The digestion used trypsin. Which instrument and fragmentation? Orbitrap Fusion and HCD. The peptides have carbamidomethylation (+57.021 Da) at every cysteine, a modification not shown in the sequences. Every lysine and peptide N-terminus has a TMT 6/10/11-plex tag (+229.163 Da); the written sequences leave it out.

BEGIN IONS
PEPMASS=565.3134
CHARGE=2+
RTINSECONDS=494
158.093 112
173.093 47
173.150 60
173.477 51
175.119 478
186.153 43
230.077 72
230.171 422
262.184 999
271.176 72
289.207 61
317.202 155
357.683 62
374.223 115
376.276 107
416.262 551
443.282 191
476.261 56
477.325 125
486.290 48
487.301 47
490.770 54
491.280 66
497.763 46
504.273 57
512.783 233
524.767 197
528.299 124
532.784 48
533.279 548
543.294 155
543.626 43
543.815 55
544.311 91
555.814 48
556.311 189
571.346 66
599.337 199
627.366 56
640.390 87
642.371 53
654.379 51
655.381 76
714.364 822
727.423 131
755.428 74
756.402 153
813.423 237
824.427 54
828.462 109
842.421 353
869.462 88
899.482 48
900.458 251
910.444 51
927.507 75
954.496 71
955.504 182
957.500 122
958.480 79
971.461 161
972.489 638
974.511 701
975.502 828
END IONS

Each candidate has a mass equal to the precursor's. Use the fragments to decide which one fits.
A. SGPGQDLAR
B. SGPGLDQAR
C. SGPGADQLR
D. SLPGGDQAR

Selected: C, SGPGADQLR.

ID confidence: very strong, 99%
Annotation: 158.09: y1-NH3, 175.12: y1, 230.17: cleaved tag, 271.18: y2-NH3, 289.21: a1, 317.20: b1, 374.22: b2, 416.26: y3, 443.28: a3, 528.30: b4, 556.31: p-H2O(2+), 599.34: b5, 714.36: b6, 756.40: y7, 813.42: y8, 842.42: b7, 927.51: a8, 955.50: b8